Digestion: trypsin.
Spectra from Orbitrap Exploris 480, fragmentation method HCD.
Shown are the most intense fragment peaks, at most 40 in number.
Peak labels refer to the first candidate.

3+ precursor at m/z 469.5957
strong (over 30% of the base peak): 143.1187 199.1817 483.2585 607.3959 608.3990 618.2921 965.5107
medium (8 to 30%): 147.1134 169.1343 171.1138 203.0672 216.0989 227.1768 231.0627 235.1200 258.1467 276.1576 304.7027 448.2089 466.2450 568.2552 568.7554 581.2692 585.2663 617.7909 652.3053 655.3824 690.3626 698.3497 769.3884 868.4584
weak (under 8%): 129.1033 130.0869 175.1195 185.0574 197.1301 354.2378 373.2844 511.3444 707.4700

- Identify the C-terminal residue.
  Lysine (K)

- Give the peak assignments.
  147.1134,y1
276.1576,y2
448.2089,y4
585.2663,y5
698.3497,y6
769.3884,y7
868.4584,y8
965.5107,y9
483.2585,y9^2
227.1768,b2
129.1033,y1-18
130.0869,y1-17
258.1467,y2-18
199.1817,a2

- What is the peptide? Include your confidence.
  LLTNPVALHGDEK
Conf.: 99%
Probably co-isolated: KGQVLEVADGYAR, charge 3, m/z 469.25; its peaks: y1 175.1195, y4 466.2450, y5 581.2692, y6 652.3053, b6 655.3824